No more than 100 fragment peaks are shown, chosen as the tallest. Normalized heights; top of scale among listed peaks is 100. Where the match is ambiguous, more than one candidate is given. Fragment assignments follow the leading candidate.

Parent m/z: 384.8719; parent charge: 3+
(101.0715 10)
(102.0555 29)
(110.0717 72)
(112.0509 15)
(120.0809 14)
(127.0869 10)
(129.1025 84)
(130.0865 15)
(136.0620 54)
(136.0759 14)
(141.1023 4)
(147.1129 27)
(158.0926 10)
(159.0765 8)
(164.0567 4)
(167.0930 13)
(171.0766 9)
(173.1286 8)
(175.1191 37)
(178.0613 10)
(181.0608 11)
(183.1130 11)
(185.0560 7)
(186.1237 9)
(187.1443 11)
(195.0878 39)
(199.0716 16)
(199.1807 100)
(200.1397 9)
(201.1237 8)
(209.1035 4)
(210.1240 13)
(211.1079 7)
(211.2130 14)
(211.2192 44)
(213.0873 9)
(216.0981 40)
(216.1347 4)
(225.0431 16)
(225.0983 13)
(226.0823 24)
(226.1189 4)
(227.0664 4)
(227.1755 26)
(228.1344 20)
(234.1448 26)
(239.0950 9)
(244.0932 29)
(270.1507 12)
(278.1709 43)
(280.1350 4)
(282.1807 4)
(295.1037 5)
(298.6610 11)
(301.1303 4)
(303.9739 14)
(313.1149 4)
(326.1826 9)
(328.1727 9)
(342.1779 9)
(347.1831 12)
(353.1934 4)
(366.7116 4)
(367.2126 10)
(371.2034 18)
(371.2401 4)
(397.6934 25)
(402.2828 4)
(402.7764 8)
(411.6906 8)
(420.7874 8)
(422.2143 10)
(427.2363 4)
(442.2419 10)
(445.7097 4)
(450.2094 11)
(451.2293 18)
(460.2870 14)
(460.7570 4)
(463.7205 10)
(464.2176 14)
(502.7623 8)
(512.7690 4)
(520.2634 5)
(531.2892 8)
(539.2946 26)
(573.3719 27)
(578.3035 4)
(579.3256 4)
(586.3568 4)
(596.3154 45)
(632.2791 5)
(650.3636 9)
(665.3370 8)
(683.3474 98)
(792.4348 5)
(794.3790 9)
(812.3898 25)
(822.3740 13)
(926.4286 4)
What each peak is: 147.11 = y1 +K | 234.14 = y2 +S | 371.20 = y3 +H | 442.24 = y4 +A | 539.29 = y5 +P | 270.15 = y5++ | 596.32 = y6 +G | 298.66 = y6++ | 683.35 = y7 +S | 342.18 = y7++ | 812.39 = y8 +E | 926.43 = y9 +N | 463.72 = y9++ | 520.26 = y10++ +L | 227.18 = b2 +LL | 129.10 = y1-H2O | 130.09 = y1-NH3 | 216.13 = y2-H2O | 353.19 = y3-H2O | 578.30 = y6-H2O | 665.34 = y7-H2O | 794.38 = y8-H2O | 397.69 = y8-H2O++ | 451.23 = b9-H2O++ | 199.18 = a2 | 226.12 = internal GPA | 102.06 = immonium E | 110.07 = immonium H
Likeliest peptide: LLNESGPAHSK (0.99)
PTMs: none
Error: +0.3 ppm
Matched intensity: 45%
Bonds covered: 10 of 10
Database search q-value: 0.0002
Taxon: Mus musculus
Precursor neutral mass: 1151.594 Da
Residues whose order the peaks leave open: none

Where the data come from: The specimen is from Mus musculus. Recorded for this sample: material: brain hemisphere dissociated cells; genotype: wild type (R6/2 littermate); treatment: UV cross-linked (254 nm); extract: oligo(dT) pull-down of RNA-bound peptides; method: Q Exactive HF, C18 nanoLC, DDA. Protease used: trypsin. Ion dissociation was performed by HCD.